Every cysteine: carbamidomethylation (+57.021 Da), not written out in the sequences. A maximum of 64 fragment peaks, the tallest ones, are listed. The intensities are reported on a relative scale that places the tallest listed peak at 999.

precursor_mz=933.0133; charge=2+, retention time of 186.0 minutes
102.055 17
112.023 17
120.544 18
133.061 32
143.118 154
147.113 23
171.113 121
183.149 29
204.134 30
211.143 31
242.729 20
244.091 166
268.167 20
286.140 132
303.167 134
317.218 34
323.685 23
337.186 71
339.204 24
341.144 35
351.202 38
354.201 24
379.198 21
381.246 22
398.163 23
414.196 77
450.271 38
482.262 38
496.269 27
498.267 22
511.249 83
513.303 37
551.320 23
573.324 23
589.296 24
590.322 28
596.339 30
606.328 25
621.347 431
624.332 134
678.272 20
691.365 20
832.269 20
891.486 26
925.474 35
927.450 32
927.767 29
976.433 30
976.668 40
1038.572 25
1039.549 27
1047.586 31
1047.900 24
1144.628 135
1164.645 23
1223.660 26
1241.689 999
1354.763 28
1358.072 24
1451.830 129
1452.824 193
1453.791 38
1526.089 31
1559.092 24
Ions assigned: 147.113 -> y1+ | 204.134 -> y2+ | 317.218 -> y3+ | 590.322 -> y5+ | 691.365 -> y6+ | 891.486 -> y8+ | 1047.586 -> y10+ | 1144.628 -> y11+ | 1241.689 -> y12+ | 621.347 -> y12++ | 1354.763 -> y13+ | 1451.830 -> y14+ | 171.113 -> b2+ | 286.140 -> b3+ | 414.196 -> b4+ | 511.249 -> b5+ | 624.332 -> b6+ | 1223.660 -> y12-H2O+ | 606.328 -> b6-H2O+ | 143.118 -> a2+ | 596.339 -> a6+ | 183.149 -> internal PL-CO | 211.143 -> internal PL | 244.091 -> internal DQ | 339.204 -> internal QPL | 341.144 -> internal DQP | 351.202 -> internal PPGV | 551.320 -> internal PPGVTV | 1452.824 -> y14+ iso1
Candidate peptides:
  GIDQPLPPGVTVTSWLGK [99%]
Mods: none
Mass error: +1.4 ppm
Species: Homo sapiens
Observed mass: 1864.012 Da
Stretches of unproven order: G1-I2, G9-V10, T11-V12, S14-W15

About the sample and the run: Species sampled: Homo sapiens. Recorded for this sample: method: Q Exactive, LC-MS/MS. The fragments were produced by HCD.